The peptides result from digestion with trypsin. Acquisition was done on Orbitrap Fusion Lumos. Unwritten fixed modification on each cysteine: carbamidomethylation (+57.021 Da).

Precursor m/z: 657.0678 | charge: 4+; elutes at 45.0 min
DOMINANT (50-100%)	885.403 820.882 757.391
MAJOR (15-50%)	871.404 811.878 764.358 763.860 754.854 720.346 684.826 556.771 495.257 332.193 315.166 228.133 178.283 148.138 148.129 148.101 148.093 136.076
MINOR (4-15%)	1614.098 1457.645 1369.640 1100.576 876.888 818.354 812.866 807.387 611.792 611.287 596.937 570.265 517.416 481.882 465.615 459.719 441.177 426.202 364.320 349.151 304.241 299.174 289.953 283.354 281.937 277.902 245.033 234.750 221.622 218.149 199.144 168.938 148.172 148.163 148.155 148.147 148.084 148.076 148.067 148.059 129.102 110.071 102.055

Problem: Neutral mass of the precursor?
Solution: Neutral mass: 2624.242 Da; formula: (m/z − 1.00728) × 4.

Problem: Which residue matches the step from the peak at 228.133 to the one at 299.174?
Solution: The spacing of 71.041 matches alanine (A), whose residue mass is 71.037.

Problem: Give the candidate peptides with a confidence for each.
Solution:
* VQAAHQWREDFASNEVVYYNAK (0.99)

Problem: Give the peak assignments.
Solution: 885.403 = b15^2, 757.391 = y6, 820.882 = b14^2, 495.257 = y4, 720.346 = b12^2, 754.854 = b13-H2O^2, 764.358 = b13^2 M+1, 332.193 = y3, 811.878 = b14-H2O^2, 763.860 = b13^2, 684.826 = b11^2, 136.076 = imm Y, 315.166 = y3-NH3, 228.133 = b2, 876.888 = b15-NH3^2, 611.792 = b10^2 M+1, 611.287 = b10^2, 102.055 = imm E, 129.102 = y1-H2O, 218.149 = y2, 441.177 = int YYN, 349.151 = int YNA, 426.202 = int VYY, 110.071 = imm H, 299.174 = b3, 199.144 = int VV

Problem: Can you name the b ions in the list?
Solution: b2, b3, b10, b11, b12, b13, b14 and b15.